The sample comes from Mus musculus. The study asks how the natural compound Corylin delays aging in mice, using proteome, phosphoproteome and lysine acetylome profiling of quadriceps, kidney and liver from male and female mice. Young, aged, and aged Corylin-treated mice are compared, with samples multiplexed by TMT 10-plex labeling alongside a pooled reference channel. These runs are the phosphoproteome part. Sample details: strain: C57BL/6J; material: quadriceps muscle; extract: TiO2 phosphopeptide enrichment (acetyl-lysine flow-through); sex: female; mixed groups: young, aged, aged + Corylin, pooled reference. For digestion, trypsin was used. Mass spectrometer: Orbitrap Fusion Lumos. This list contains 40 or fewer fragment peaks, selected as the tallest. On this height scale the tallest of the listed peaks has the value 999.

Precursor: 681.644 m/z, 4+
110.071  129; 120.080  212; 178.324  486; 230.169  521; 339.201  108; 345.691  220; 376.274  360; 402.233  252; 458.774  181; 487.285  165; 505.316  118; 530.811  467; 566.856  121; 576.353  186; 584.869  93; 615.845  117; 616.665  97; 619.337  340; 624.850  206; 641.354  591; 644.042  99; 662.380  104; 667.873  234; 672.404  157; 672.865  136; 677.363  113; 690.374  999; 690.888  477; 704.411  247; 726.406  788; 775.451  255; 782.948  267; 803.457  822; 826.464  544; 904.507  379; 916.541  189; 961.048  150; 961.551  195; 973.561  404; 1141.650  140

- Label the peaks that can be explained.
  376.274 [y1]; 505.316 [y2]; 576.353 [y3]; 704.411 [y5]; 775.451 [y6]; 566.856 [y7++]; 641.354 [y8++]; 690.888 [y9++]; 726.406 [y10++]; 782.948 [y11++]; 826.464 [y12++]; 904.507 [y14++]; 961.048 [y15++]; 619.337 [b4]; 690.374 [b5]; 803.457 [b6]; 916.541 [b7]; 973.561 [b8]; 487.285 [b3-H2O]; 1141.650 [b10-H2O]; 662.380 [a5]; 677.363 [int AVC[+45.9877]K[+229.1629]]; 120.080 [F immonium]; 230.169 [whole tag]; 961.551 [y15++ isotope]

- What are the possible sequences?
  [+229.1629]-FGANAILGVSLAVC[+45.9877]K[+229.1629]AGAAEK[+229.1629] [confident, 99%]

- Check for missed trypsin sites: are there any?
  It contains 1, located after K15.

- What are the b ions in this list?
  b4, b5, b6, b7 and b8.

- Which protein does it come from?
  Beta-enolase (Eno3, P21550), residues 106 to 126.